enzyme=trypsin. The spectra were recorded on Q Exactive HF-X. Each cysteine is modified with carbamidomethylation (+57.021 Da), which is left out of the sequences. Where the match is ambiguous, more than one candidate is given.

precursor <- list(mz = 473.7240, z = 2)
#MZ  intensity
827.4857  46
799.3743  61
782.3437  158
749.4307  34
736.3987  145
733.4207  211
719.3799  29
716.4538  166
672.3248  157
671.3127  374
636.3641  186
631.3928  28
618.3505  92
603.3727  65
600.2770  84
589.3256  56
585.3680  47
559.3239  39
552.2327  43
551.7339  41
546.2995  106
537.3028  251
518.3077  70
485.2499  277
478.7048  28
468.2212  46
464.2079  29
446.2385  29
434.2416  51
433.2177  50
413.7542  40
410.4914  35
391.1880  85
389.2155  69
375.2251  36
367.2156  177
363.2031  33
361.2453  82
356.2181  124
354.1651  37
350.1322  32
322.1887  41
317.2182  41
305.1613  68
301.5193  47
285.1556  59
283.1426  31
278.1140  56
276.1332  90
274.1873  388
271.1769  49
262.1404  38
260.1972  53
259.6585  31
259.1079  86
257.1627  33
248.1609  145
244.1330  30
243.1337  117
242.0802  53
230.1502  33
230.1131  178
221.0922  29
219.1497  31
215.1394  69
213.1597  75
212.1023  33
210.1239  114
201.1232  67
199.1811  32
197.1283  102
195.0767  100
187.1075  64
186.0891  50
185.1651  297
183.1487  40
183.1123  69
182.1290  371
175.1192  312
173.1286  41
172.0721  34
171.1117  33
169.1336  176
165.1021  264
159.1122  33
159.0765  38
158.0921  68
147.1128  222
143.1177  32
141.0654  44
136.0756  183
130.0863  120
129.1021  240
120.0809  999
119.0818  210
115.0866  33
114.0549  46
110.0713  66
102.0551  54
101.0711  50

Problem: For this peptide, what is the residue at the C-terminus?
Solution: R (arginine).

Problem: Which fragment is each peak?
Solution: 175.1192 [y1 +R], 322.1887 [y2 +F], 485.2499 [y3 +Y], 600.2770 [y4 +D], 671.3127 [y5 +A], 799.3743 [y6 +Q], 276.1332 [b2 +FQ], 158.0921 [y1-NH3], 305.1613 [y2-NH3], 468.2212 [y3-NH3], 782.3437 [y6-NH3], 391.1880 [y6-H2O²⁺], 259.1079 [b2-NH3], 350.1322 [internal ADY], 101.0711 [immonium Q], 120.0809 [immonium F], 136.0756 [immonium Y]

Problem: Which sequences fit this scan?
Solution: FQADYFR
Reliability: almost certain
Competing matches: none found